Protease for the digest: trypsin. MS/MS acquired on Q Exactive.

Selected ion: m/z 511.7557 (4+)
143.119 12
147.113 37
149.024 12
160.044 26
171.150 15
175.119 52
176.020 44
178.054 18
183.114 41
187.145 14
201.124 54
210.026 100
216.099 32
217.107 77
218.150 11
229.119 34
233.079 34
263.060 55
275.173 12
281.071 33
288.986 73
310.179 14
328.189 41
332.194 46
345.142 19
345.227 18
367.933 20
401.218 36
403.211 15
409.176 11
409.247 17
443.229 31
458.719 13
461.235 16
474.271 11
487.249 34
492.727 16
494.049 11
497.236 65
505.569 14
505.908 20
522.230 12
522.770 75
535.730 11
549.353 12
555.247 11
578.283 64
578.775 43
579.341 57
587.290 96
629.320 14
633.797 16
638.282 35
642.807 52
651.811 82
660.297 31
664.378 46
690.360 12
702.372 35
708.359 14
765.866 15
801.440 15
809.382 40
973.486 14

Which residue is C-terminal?
Lysine, K.

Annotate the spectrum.
| m/z | ion |
|---|---|
| 147.113 | y1 +K |
| 549.353 | y4 +VFR |
| 664.378 | y5 +D |
| 801.440 | y6 +H |
| 401.218 | y6 2+ |
| 973.486 | y8 +GD |
| 487.249 | y8 2+ |
| 522.770 | y9 2+ +A |
| 587.290 | y10 2+ +E |
| 651.811 | y11 2+ +E |
| 708.359 | y12 2+ +I |
| 765.866 | y13 2+ +D |
| 809.382 | y14 2+ +S |
| 229.119 | b2 +EV |
| 328.189 | b3 +V |
| 629.320 | b6 +VSD |
| 578.283 | y10-H2O 2+ |
| 578.775 | y10-NH3 2+ |
| 642.807 | y11-H2O 2+ |
| 310.179 | b3-H2O |
| 409.247 | b4-H2O |
| 201.124 | a2 |

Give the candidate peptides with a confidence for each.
{"EVVVSDIEEAGDHDVFRK": "almost certain, 99%"}

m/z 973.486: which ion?
That peak, m/z 973.486, is y8: the last 8 residues (GDHDVFRK), charge 1+.

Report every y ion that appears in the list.
y1, y4, y5, y6, y8, y9, y10, y11, y12, y13 and y14.